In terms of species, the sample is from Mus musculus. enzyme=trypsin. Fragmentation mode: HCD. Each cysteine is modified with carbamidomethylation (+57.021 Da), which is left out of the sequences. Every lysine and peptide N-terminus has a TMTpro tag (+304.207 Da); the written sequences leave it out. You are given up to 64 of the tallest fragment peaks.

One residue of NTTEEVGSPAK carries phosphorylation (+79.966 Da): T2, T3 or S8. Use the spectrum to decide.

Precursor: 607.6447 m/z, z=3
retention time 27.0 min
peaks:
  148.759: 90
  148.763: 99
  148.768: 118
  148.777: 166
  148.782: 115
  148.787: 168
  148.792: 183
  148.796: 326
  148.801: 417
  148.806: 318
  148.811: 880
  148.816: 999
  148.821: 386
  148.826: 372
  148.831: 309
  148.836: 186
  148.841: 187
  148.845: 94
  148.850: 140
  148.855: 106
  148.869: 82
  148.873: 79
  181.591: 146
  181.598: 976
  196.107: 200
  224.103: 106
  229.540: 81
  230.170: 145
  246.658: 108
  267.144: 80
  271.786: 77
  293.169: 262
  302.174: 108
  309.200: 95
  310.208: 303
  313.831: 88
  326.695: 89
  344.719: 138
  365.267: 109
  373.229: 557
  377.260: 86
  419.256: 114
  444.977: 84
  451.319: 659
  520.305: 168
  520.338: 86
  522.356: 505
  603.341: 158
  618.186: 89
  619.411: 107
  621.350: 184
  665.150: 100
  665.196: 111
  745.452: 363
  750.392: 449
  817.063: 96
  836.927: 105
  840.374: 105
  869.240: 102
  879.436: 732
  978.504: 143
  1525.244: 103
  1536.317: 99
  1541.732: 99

b3 at 621.350, b4 at 750.392 and b5 at 879.436 can be explained by S8 but not by T3. The observation of b3 at 621.350, b4 at 750.392 and b5 at 879.436 is consistent with S8 and inconsistent with T2. The modification is on S8: NTTEEVGS(+79.97)PAK.

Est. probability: 99%
Matched peaks: 451.319: y1; 522.356: y2; 619.411: y3; 310.208: y3++; 419.256: b1; 520.305: b2; 621.350: b3; 750.392: b4; 879.436: b5; 978.504: b6; 344.719: y4-H3PO4++; 745.452: y5-H3PO4; 373.229: y5-H3PO4++; 603.341: b3-H2O